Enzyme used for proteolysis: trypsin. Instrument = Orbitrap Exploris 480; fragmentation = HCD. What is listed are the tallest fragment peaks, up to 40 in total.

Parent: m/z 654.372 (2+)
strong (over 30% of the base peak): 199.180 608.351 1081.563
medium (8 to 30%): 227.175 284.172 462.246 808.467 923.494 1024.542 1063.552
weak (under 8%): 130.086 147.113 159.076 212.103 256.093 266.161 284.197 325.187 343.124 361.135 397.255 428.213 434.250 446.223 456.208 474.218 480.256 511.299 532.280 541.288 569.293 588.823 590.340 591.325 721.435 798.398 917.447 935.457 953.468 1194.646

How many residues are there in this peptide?
12 amino acid residues.

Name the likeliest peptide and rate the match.
LIGTDSIPNLHK - 99%

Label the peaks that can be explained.
- y1-NH3, 130.086
- y1, 147.113
- int(GT), 159.076
- a2, 199.180
- int(PN), 212.103
- b2, 227.175
- y2-H2O, 266.161
- y2, 284.172
- b3, 284.197
- int(IPN), 325.187
- int(GTDS), 361.135
- y3, 397.255
- y8^2+, 462.246
- y4, 511.299
- y10-H2O^2+, 532.280
- y10^2+, 541.288
- b6-H2O, 569.293
- y11-H2O^2+, 588.823
- y5-NH3, 591.325
- y5, 608.351
- y6, 721.435
- y7, 808.467
- y8, 923.494
- y9, 1024.542
- y10-H2O, 1063.552
- y10, 1081.563
- y11, 1194.646

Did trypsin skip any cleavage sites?
No.

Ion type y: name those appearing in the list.
y1, y2, y3, y4, y5, y6, y7, y8, y9, y10 and y11.

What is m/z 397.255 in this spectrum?
The ion observed at m/z 397.255 is y3. It represents the last 3 residues (LHK), charge 1+.

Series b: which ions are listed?
b2 and b3.